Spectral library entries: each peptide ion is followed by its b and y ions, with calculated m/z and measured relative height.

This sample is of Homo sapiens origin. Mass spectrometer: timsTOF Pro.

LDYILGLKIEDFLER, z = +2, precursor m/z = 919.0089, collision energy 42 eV
788.455=100 [b7]
618.350=82 [b5]
679.341=74 [y5]
505.266=61 [b4]
1162.647=58 [y9]
1049.563=57 [y8]
392.182=54 [b3]
1219.668=52 [y10]
564.314=50 [y4]
808.384=50 [y6]
921.468=46 [y7]
1029.634=24 [b9]

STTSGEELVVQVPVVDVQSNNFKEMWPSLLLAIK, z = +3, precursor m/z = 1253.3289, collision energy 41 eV
946.011=100 [y16++]
1427.780=60 [y25++]
1264.683=58 [y22++]
444.318=53 [y4]
904.426=52 [b9]
1117.088=51 [y19++]
805.357=29 [b8]
1230.621=27 [b12]
692.273=24 [b7]

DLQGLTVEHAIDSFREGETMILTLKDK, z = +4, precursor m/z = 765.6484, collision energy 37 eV
717.451=100 [y6]
767.419=73 [y13++]
503.319=68 [y4]
1102.573=53 [y19++]
1167.094=53 [y20++]
998.525=51 [y17++]
604.366=46 [y5]
941.983=44 [y16++]
1034.043=43 [y18++]
856.441=42 [b8]
884.469=40 [y15++]
527.282=28 [b5]
262.140=26 [y2]
1177.621=11 [b11]
690.344=5 [b13++]
1050.006=5 [b19++]

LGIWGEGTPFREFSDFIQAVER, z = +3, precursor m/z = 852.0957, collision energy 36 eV
527.298=100 [b5]
870.939=54 [y14++]
470.276=53 [b4]
1014.495=53 [y17++]
656.340=52 [b6]
1136.045=50 [y19++]
921.463=47 [y15++]
713.362=47 [b7]
1043.005=46 [y18++]
1041.010=44 [b18++]
1076.529=42 [b19++]
403.230=40 [y3]
602.326=39 [y5]
814.409=37 [b8]
284.197=36 [b3]
920.439=36 [b16++]
474.267=35 [y4]
358.208=33 [y6++]
949.973=32 [y16++]
745.875=31 [b13++]
977.505=24 [y8]
862.478=22 [y7]
1064.537=19 [y9]
715.410=13 [y6]
846.904=12 [b15++]
1221.098=5 [y21++]

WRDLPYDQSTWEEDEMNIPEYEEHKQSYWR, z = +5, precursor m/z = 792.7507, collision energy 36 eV
826.379=100 [y12++]
713.331=99 [y10++]
1127.497=99 [y17++]
537.754=83 [b8++]
361.198=82 [y2]
739.352=73 [y5]
1069.984=73 [y16++]
831.415=72 [b6]
1192.018=68 [y18++]
571.299=67 [b4]
946.442=56 [b7]
939.942=43 [y14++]
668.352=42 [b5]
1004.506=41 [y7]
1262.591=24 [y9]
611.294=20 [y4]
867.447=19 [y6]
1507.649=8 [y23++]

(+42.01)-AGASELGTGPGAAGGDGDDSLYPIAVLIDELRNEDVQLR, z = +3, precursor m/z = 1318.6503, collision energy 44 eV
891.989=100 [y15++]
1472.238=76 [y27++]
856.471=75 [y14++]
806.936=71 [y13++]
729.341=64 [b8]
571.272=55 [b6]
1011.474=53 [b12]
458.188=49 [b5]
786.363=48 [b9]
416.262=44 [y3]
288.203=42 [y2]
628.294=42 [b7]
515.330=41 [y4]
1078.589=40 [y18++]
997.057=37 [y17++]
1082.511=37 [b13]
693.852=19 [y11++]
750.394=7 [y12++]

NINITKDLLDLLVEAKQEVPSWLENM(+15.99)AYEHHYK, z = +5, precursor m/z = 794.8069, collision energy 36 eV
342.177=100 [b3]
910.907=80 [y14++]
818.864=74 [y12++]
725.825=73 [y11++]
862.380=68 [y13++]
570.817=64 [b10++]
556.309=61 [b5]
604.761=60 [y9++]
1026.073=59 [b18++]
1024.962=51 [y16++]
1075.607=45 [b19++]
447.235=42 [y3]
799.431=39 [b7]
1337.558=30 [y10]
876.400=28 [y6]
684.404=21 [b6]

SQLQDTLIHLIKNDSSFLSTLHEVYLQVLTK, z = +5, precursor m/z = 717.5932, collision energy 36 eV
701.456=100 [y6]
810.441=96 [b14++]
822.472=81 [y14++]
786.399=75 [b7]
361.245=70 [y3]
671.890=69 [y11++]
896.006=69 [y15++]
765.930=62 [y13++]
615.348=55 [y10++]
673.315=55 [b6]
1092.630=55 [y9]
588.372=51 [y5]
963.587=49 [y8]
1040.552=48 [y18++]
939.522=40 [y16++]
1097.573=40 [y19++]
457.241=39 [b4]
1229.689=37 [y10]
1274.705=32 [y22++]
460.313=30 [y4]
864.519=24 [y7]
1161.621=21 [y20++]
1443.821=21 [y12]
248.160=13 [y2]
1399.776=5 [y24++]